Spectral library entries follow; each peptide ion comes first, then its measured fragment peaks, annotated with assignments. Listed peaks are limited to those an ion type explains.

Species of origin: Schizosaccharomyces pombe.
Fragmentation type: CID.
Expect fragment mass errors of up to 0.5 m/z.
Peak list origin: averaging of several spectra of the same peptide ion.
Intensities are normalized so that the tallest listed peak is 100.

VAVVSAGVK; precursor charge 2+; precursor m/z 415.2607
659.30 | 100 = y7
406.10 | 41 = prec-H2O²⁺
560.30 | 37 = y6
171.10 | 21 = b2
461.20 | 20 = y5
330.20 | 13 = y7²⁺
270.30 | 9 = b3
730.50 | 7 = y8
683.30 | 4 = b8
456.20 | 3 = b5
Chance of being right: 0.99

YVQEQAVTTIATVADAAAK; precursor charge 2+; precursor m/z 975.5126
817.40 | 100 = y9
1132.60 | 76 = y12
746.50 | 62 = y8
546.30 | 59 = y6
1115.50 | 48 = b10-H2O
930.50 | 47 = y10
1231.70 | 36 = y13
1031.50 | 36 = y11
1404.60 | 26 = b13
919.40 | 23 = b8
645.40 | 23 = y7
1302.60 | 22 = y14
475.30 | 19 = y5
1116.40 | 17 = b10-H2O iso1
931.50 | 16 = y10 iso1
719.30 | 15 = b6
1232.60 | 15 = y13 iso1
1002.50 | 14 = b9-H2O
747.40 | 14 = y8 iso1
1032.60 | 12 = y11 iso1
1405.70 | 10 = b13 iso1
801.40 | 10 = b7-NH3
901.40 | 10 = b8-H2O
1430.70 | 10 = y15
1475.70 | 9 = b14
1714.80 | 9 = b17-H2O
1559.90 | 9 = y16
1003.60 | 8 = b9-H2O iso1
1305.60 | 8 = b12
1733.70 | 8 = b17 iso1
360.30 | 8 = y4
648.30 | 7 = b5
1732.80 | 7 = b17
547.20 | 7 = y6 iso1
1661.90 | 6 = b16
1014.50 | 6 = y11-NH3
1590.80 | 5 = b15
1786.00 | 5 = b18-H2O
Chance of being right: 0.99